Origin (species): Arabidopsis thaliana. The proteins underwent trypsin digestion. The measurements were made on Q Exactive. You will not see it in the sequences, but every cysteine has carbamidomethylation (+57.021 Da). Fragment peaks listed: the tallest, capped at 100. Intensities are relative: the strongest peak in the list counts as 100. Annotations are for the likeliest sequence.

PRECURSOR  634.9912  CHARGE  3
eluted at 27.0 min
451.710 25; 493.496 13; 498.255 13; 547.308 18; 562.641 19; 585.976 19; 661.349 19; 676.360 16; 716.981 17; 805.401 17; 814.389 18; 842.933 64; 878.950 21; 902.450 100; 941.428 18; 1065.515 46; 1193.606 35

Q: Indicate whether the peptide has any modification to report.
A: No modifications to list.

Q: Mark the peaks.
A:
  547.308 y5+
  661.349 y11++
  676.360 y6+
  805.401 y7+
  842.933 y14++
  902.450 y8+
  1065.515 y9+
  1193.606 y10+

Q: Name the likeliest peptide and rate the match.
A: FAAYEKKYPEEASELK
Match probability: 99%